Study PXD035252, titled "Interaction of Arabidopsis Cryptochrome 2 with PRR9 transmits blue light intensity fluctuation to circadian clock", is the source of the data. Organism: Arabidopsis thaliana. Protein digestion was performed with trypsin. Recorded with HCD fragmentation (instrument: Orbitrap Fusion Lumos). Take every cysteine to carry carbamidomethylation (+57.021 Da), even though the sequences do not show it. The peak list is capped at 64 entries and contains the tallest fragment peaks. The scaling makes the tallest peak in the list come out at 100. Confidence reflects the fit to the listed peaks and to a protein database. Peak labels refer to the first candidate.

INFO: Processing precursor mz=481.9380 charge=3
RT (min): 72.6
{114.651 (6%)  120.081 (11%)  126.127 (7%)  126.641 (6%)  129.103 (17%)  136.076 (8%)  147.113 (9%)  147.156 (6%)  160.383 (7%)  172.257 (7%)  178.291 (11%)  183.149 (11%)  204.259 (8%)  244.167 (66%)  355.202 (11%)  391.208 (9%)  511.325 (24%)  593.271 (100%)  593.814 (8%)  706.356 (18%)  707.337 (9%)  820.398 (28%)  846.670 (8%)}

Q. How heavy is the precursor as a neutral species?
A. With 1.00728 as the proton mass, (m/z − 1.00728) × 3 = 1442.792 Da.

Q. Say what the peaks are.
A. 120.081 is imm(F), 129.103 is y1-H2O, 147.113 is y1, 244.167 is y2, 391.208 is b3, 511.325 is y5, 593.271 is b5, 706.356 is b6, 820.398 is b7

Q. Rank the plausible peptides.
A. {"RSFSDLNLGPIPK": "99%"}

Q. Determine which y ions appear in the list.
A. y1, y2 and y5.